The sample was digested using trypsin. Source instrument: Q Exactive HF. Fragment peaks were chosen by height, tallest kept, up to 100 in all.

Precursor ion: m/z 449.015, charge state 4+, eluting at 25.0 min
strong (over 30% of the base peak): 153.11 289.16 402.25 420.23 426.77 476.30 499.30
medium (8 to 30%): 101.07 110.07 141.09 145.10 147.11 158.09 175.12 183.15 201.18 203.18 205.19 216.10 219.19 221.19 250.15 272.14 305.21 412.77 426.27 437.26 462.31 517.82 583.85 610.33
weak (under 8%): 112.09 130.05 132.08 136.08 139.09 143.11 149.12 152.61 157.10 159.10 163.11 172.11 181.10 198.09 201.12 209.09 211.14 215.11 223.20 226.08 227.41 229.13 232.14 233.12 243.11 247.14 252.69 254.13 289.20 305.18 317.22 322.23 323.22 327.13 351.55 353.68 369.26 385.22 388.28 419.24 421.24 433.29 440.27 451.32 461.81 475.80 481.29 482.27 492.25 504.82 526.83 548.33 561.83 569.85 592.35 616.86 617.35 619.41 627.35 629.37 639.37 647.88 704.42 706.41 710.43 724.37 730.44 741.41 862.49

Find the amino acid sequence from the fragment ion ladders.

The precursor ion (m/z 449.015, charge 4+) has a neutral mass of 1792.031 Da.

From the C-terminus, the y series, with water plus one proton (19.018) as its origin:
y1 175.12: +156.10 = R
y2 232.14: +57.02 = G
y3 289.16: +57.02 = G
y4 402.25: +113.09 = L/I
y5 499.30: +97.05 = P
y6 627.35: +128.05 = Q
y7 741.41: +114.06 = N
From the end of the y ladder to the whole peptide (MH+): 1051.63 = residues left unassigned

These steps get as far as {1051.63}NQPLGGR, leaving the gaps open. L = Leu or Ile.

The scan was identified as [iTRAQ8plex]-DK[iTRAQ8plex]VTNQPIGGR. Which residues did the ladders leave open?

1051.63: [iTRAQ8plex]-DK[iTRAQ8plex]VT, 1051.649 by calculation
Calculated mass 1792.042 Da; observed 1792.031 Da.

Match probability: 99%
Fragment ions:
426.77: b2^2+
499.30: y5
420.23: b1
289.16: y3
402.25: y4
476.30: b3^2+
183.15: internal-PI-CO
175.12: y1
158.09: y1-NH3
305.21: intact tag
610.33: y6-NH3
101.07: Imm-Q
272.14: y3-NH3
517.82: b4-H2O^2+
583.85: b5^2+
216.10: internal-TN
250.15: y5^2+
482.27: y5-NH3
198.09: internal-TN-H2O
112.09: Imm-R-NH3
215.11: y2-NH3
385.22: y4-NH3
211.14: internal-PI
526.83: b4^2+
639.37: b6-NH3^2+
741.41: y7
232.14: y2
647.88: b6^2+
201.12: internal-VT
627.35: y6
243.11: internal-NQ
724.37: y7-NH3